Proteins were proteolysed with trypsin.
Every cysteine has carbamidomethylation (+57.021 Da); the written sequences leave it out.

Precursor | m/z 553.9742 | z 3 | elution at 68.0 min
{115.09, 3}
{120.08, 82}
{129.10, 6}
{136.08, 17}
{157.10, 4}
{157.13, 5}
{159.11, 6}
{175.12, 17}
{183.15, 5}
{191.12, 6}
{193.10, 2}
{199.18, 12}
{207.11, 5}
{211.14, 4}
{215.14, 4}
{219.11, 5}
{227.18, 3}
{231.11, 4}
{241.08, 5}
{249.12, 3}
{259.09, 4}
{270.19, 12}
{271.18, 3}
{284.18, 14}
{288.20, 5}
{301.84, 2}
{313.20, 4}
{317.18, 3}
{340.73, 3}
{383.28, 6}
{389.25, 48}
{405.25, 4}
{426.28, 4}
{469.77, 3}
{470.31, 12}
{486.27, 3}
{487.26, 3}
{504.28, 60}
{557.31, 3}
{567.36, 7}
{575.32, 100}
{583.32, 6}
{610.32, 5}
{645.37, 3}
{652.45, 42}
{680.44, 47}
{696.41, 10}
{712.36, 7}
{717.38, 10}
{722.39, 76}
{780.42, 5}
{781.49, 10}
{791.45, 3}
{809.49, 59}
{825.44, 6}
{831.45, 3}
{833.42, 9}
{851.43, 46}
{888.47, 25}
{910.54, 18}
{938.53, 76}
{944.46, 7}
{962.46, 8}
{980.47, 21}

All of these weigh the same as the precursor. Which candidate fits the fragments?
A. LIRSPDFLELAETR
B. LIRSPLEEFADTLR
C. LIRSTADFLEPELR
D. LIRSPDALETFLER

Candidate B, LIRSPLEEFADTLR.

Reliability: confident
Fragment assignments: y1 at 175.12, y2 at 288.20, y3 at 389.25, y4 at 504.28, y5 at 575.32, y6 at 722.39, y7 at 851.43, y8 at 980.47, y12^2 at 717.38, b2 at 227.18, b3 at 383.28, b4 at 470.31, b5 at 567.36, b5^2 at 284.18, b6 at 680.44, b6^2 at 340.73, b7 at 809.49, b7^2 at 405.25, b8 at 938.53, b8^2 at 469.77, y2-NH3 at 271.18, y4-H2O at 486.27, y5-H2O at 557.31, y7-H2O at 833.42, y8-H2O at 962.46, a2 at 199.18, a6 at 652.45, a7 at 781.49, a8 at 910.54, internal PL-CO at 183.15, internal FA-CO at 191.12, internal PL at 211.14, internal TL at 215.14, internal FA at 219.11, internal EE-H2O at 241.08, internal EE at 259.09, F immonium at 120.08